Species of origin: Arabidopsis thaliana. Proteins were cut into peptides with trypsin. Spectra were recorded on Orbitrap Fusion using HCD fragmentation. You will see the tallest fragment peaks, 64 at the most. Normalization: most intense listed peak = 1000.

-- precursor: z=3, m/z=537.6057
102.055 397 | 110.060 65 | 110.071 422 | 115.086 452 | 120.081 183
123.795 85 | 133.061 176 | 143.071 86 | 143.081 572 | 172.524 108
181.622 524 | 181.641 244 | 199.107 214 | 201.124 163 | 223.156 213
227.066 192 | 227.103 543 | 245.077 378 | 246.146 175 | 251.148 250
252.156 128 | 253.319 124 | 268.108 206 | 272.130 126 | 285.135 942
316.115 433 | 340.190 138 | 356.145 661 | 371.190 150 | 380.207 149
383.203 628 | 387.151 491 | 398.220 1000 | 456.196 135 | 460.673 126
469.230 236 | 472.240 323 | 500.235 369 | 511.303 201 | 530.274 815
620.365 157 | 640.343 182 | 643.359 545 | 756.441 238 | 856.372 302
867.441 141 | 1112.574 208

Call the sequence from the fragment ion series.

With m/z 537.6057 and charge 3+, the precursor has a neutral mass of 1609.795 Da.

The y ladder begins at 19.018 (water plus a proton) and is read from the C-terminus:
y1 133.061: +114.043 = N
y2 246.146: +113.085 = L/I
y3 383.203: +137.057 = H
y4 530.274: +147.071 = F
y5 643.359: +113.085 = L/I
y6 756.441: +113.082 = L/I
Remainder from the last y ion to MH+: 854.36 = a gap of unknown composition

b ladder as read from the N-terminus, with a proton (1.007) as the base:
b2 143.081: +142.074 = tentatively A + A
b4 387.151: +244.070 = a gap, perhaps D + E, or M(+15.99) + P
b5 500.235: +113.084 = L/I

Given the precursor mass, the b ion at 500.235 and the y ion at 756.441 break bonds that are 355.13 apart: a gap of unknown composition

Reading, N- to C-terminus: <142.074><244.070>L<355.13>LLFHLN (unresolved stretches are given as masses). Leu and Ile weigh the same, so both are written L.

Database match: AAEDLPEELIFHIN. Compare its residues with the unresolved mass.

Gap 142.074 -> AA (142.074)
Gap 244.070 -> ED (244.070)
Gap 355.13 -> PEE (355.138)
Whole peptide: calculated 1609.799 Da, measured 1609.795.

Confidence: 99%
Explained peaks:
* 398.220 = internal IFH
* 530.274 = y4
* 356.145 = internal PEE
* 383.203 = y3
* 143.081 = b2
* 643.359 = y5
* 387.151 = b4
* 115.086 = a2
* 316.115 = internal AED
* 110.071 = H immonium
* 102.055 = E immonium
* 500.235 = b5
* 472.240 = a5
* 756.441 = y6
* 469.230 = internal LPEE
* 511.303 = internal LIFH
* 120.081 = F immonium
* 133.061 = y1
* 246.146 = y2